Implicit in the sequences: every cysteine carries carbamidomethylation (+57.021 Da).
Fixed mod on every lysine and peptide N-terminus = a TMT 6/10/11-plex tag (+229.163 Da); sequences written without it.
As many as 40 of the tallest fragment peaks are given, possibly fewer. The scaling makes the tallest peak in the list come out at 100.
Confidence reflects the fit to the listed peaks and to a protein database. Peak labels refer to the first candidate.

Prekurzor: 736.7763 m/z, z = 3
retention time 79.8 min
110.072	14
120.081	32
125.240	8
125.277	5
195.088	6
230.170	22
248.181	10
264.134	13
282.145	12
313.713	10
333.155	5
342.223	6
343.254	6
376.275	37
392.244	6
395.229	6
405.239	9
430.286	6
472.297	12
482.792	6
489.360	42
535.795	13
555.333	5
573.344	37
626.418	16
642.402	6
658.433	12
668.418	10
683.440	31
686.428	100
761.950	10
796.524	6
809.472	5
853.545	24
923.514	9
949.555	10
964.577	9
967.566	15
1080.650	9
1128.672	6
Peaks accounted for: {"376.275": "y1 +K", "489.360": "y2 +L", "626.418": "y3 +H", "313.713": "y3 2+", "683.440": "y4 +G", "342.223": "y4 2+", "796.524": "y5 +L", "853.545": "y6 +G", "1128.672": "y8 +FQ", "761.950": "y12 2+", "343.254": "b1 +L", "472.297": "b2 +E", "573.344": "b3 +T", "686.428": "b4 +L", "967.566": "b7 +PPS", "1080.650": "b8 +L", "964.577": "y7-NH3", "482.792": "y7-NH3 2+", "555.333": "b3-H2O", "668.418": "b4-H2O", "949.555": "b7-H2O", "658.433": "a4", "195.088": "int. GH", "264.134": "int. PPS-H2O", "282.145": "int. PPS", "333.155": "int. FQG", "395.229": "int. LPPS", "110.072": "imm H", "120.081": "imm F", "230.170": "tag ion"}
Sequence: LETLPPSLFQGLGHLK
Confidence: firm
Modified residues: only the fixed ones | Precursor error: -0.6 ppm | Share of listed intensity explained: 87% | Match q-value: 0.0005 | Protein's organism: Gadus morhua | Measured neutral mass: 2207.307 Da | Stretches of unproven order: P5-S7, F9-Q10

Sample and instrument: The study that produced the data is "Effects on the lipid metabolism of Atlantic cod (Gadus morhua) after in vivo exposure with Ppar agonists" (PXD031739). Species: Gadus morhua. Liver lysed in urea, trypsin digested, TMT 10-plex labelled, high-pH reversed-phase fractionated into 8 fractions, 2-hour nano-LC gradient, Q Exactive HF. Conditions of this sample: material: liver. Digested with trypsin. Method used for fragmentation: HCD.